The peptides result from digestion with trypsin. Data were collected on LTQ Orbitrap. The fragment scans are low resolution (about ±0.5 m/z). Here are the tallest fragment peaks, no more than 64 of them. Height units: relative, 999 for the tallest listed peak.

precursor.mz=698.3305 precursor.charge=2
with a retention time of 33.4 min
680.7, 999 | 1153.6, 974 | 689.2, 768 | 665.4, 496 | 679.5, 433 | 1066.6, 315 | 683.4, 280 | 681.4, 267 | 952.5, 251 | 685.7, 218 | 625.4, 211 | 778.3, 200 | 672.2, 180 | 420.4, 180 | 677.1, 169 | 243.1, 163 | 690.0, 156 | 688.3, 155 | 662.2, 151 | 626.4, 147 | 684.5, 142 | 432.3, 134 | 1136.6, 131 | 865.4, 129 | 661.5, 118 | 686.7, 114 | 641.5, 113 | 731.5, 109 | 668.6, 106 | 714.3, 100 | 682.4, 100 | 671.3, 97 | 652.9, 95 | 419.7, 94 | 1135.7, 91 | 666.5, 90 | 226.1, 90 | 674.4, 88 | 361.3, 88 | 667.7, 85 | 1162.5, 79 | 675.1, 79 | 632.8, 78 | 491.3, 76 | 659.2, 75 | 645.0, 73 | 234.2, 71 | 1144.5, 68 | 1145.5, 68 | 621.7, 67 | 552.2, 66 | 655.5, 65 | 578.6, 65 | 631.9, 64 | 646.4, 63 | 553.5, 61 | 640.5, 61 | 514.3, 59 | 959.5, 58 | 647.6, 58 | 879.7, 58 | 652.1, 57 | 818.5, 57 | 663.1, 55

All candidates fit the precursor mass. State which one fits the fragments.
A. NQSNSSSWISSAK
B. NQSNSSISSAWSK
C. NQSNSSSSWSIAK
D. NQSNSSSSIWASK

B, that is, NQSNSSISSAWSK. b and y ions with a match: 7 for A, 15 for B, 7 for C and 10 for D.

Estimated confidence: almost certain
Fragment annotation: 1153.6 (y11), 689.2 (parent-H2O 2+), 665.4 (y6), 1066.6 (y10), 952.5 (y9), 778.3 (y7), 420.4 (y3), 243.1 (b2), 1136.6 (y11-NH3), 865.4 (y8), 641.5 (y12 2+), 731.5 (b7), 714.3 (b7-NH3), 666.5 (y6 13C), 226.1 (b2-NH3), 1162.5 (b11), 491.3 (y4), 234.2 (y2), 1144.5 (b11-H2O), 514.3 (b5-NH3), 959.5 (b10-NH3), 818.5 (b8)